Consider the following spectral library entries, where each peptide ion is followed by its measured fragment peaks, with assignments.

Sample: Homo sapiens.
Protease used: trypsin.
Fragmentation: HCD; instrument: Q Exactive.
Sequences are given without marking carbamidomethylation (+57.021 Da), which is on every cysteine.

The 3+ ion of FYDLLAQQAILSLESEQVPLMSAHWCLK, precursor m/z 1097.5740
m/z: 229.120 Int.: 5 int. DL;
m/z: 283.147 Int.: 16 a2;
m/z: 311.141 Int.: 11 b2;
m/z: 342.206 Int.: 8 int. DLL;
m/z: 392.187 Int.: 7 int. YDL;
m/z: 399.200 Int.: 7 y6-NH3^2;
m/z: 426.170 Int.: 46 b3;
m/z: 511.263 Int.: 8 a4;
m/z: 512.283 Int.: 10;
m/z: 539.255 Int.: 13 b4;
m/z: 606.314 Int.: 11 y4;
m/z: 607.333 Int.: 6;
m/z: 610.305 Int.: 7;
m/z: 621.816 Int.: 10 y10^2;
m/z: 624.348 Int.: 8 a5;
m/z: 625.364 Int.: 8;
m/z: 652.342 Int.: 8 b5;
m/z: 723.373 Int.: 7 b6;
m/z: 743.377 Int.: 8 y5;
m/z: 814.411 Int.: 6 y6;
m/z: 823.409 Int.: 6;
m/z: 901.445 Int.: 15 y7;
m/z: 1032.492 Int.: 11 y8;
m/z: 1050.532 Int.: 7 b9;
m/z: 1117.643 Int.: 10;
m/z: 1163.656 Int.: 6;
m/z: 1242.602 Int.: 100 y10;
m/z: 1245.591 Int.: 6;
m/z: 1320.701 Int.: 7;
m/z: 1341.700 Int.: 14 y11;
m/z: 1345.758 Int.: 8;
m/z: 1453.779 Int.: 5;
m/z: 1469.721 Int.: 7;
m/z: 1598.925 Int.: 6;
m/z: 1685.780 Int.: 12;
m/z: 1686.805 Int.: 11;
m/z: 1814.819 Int.: 10;
m/z: 1815.850 Int.: 9;
m/z: 2014.869 Int.: 10;
m/z: 2016.059 Int.: 8
Confidence in the match: 99%

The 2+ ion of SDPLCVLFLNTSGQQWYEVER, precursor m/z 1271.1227
m/z: 175.121 Int.: 16 y1;
m/z: 211.147 Int.: 11 int. PL;
m/z: 260.110 Int.: 10 int. CV;
m/z: 300.122 Int.: 13 b3;
m/z: 304.165 Int.: 14 y2;
m/z: 371.178 Int.: 33 int. PLC;
m/z: 373.194 Int.: 11 int. LCV;
m/z: 379.240 Int.: 12;
m/z: 403.235 Int.: 15 y3;
m/z: 413.209 Int.: 12 b4;
m/z: 470.249 Int.: 29 int. PLCV;
m/z: 532.280 Int.: 20 y4;
m/z: 573.240 Int.: 28 b5;
m/z: 581.300 Int.: 13;
m/z: 583.333 Int.: 24 int. PLCVL;
m/z: 654.299 Int.: 12 b6-H2O;
m/z: 672.311 Int.: 37 b6;
m/z: 695.346 Int.: 21 y5;
m/z: 730.406 Int.: 17 int. PLCVLF;
m/z: 767.385 Int.: 10 b7-H2O;
m/z: 785.397 Int.: 36 b7;
m/z: 881.427 Int.: 21 y6;
m/z: 932.466 Int.: 28 b8;
m/z: 1009.484 Int.: 16 y7;
m/z: 1045.553 Int.: 16 b9;
m/z: 1194.579 Int.: 33 y9;
m/z: 1195.556 Int.: 18;
m/z: 1281.607 Int.: 38 y10;
m/z: 1382.626 Int.: 41;
m/z: 1479.650 Int.: 18;
m/z: 1496.669 Int.: 100;
m/z: 1498.649 Int.: 23;
m/z: 1592.732 Int.: 13;
m/z: 1609.745 Int.: 76;
m/z: 1739.789 Int.: 14;
m/z: 1756.799 Int.: 82;
m/z: 1869.869 Int.: 55;
m/z: 1870.911 Int.: 52;
m/z: 1968.923 Int.: 16;
m/z: 1970.051 Int.: 15
Confidence in the match: 99%